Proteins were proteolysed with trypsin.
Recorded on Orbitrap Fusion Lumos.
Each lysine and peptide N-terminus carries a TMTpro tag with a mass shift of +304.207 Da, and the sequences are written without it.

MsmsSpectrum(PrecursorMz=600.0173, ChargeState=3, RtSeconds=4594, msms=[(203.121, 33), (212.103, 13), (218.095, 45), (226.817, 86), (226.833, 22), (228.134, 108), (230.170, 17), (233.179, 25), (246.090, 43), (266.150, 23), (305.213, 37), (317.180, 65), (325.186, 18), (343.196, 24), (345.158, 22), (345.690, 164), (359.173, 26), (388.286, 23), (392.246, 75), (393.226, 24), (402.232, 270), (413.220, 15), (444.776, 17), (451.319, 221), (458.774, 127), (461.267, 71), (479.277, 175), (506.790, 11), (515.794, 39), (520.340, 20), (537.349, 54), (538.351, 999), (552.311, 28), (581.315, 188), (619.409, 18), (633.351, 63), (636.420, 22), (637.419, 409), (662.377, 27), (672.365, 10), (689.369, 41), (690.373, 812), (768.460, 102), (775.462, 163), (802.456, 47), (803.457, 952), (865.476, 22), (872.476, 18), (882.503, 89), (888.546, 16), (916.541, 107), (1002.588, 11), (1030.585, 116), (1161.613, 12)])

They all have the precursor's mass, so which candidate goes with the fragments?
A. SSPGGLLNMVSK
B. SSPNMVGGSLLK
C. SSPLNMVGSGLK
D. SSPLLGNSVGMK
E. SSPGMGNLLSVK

Best fit: A
Looking at matched b and y ions, we get 12 for A, 4 for B, 4 for C, 3 for D and 6 for E.

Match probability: 99%
Interpreted peaks: {"212.10": "int(PGG)", "218.10": "int(NM-CO)", "228.13": "int(LN)", "246.09": "int(NM)", "305.21": "tag ion", "325.19": "int(PGGL)", "345.16": "int(NMV)", "359.17": "int(LNM)", "392.25": "b1+", "451.32": "y1+", "461.27": "b2-H2O+", "479.28": "b2+", "520.34": "y2-H2O+", "538.35": "y2+", "552.31": "int(PGGLLN)", "619.41": "y3-H2O+", "633.35": "b4+", "637.42": "y3+", "662.38": "a5+", "672.37": "b5-H2O+", "690.37": "b5+", "768.46": "y4+", "775.46": "a6+", "803.46": "b6+", "865.48": "y5-NH3+", "882.50": "y5+", "888.55": "a7+", "916.54": "b7+", "1002.59": "a8+", "1030.59": "b8+"}